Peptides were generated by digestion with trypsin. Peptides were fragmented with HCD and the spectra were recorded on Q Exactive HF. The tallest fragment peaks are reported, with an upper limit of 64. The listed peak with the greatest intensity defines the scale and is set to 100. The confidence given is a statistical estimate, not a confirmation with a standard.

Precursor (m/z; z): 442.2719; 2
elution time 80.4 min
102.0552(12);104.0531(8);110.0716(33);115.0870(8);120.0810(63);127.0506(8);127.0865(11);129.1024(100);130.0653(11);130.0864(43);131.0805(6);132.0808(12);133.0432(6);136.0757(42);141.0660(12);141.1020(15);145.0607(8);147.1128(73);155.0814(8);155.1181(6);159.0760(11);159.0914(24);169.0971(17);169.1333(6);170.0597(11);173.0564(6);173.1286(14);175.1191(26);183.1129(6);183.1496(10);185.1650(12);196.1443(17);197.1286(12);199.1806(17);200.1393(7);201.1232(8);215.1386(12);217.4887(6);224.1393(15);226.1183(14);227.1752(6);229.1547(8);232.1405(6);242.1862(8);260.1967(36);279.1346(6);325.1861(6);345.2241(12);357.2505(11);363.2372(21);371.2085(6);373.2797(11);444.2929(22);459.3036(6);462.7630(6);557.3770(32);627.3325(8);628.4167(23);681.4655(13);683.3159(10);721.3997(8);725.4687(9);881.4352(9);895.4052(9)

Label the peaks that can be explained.
131.08,a(2)+
141.07,b(2)-H2O+
159.08,b(2)+
175.12,y(1)+
232.14,y(2)+
345.22,y(3)+
363.24,y(7)++
444.29,y(4)+
557.38,y(5)+
628.42,y(6)+
725.47,y(7)+

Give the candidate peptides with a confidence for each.
TGPALVLGR
Assignment confidence: high
Alternative assignments: nothing close

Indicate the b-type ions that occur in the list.
b2.

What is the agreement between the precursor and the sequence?
m/z (calc) = 442.2716; error = +0.6 ppm.